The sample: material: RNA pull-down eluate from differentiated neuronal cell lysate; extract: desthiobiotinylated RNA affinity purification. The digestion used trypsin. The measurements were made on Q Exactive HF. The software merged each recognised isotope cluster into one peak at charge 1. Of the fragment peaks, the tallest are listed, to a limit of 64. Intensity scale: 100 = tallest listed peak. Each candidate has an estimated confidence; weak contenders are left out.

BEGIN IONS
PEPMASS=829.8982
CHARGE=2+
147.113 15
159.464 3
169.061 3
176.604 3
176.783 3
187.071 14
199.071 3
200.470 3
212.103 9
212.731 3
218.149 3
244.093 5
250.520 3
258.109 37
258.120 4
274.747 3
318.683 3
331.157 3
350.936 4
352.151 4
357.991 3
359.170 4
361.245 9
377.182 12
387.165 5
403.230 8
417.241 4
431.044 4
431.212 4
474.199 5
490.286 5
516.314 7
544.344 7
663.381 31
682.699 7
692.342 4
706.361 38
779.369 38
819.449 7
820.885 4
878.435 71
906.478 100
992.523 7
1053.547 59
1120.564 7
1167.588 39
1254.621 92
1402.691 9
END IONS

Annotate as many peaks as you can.
147.113 -> y1 +K, 361.245 -> y3 +TI, 490.286 -> y4 +E, 706.361 -> y6 +SE, 819.449 -> y7 +I, 906.478 -> y8 +S, 1053.547 -> y9 +F, 1167.588 -> y10 +N, 1254.621 -> y11 +S, 187.071 -> b2 +EG, 258.109 -> b3 +A, 692.342 -> y12-H2O 2+, 169.061 -> b2-H2O, 387.165 -> b4-H2O, 474.199 -> b5-H2O

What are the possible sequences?
EGAFSNFSISEETIK - very high

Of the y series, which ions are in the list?
y1, y3, y4, y6, y7, y8, y9, y10 and y11.

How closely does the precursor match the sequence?
Taking 829.8990 as the calculated m/z, the error equals -1.0 ppm.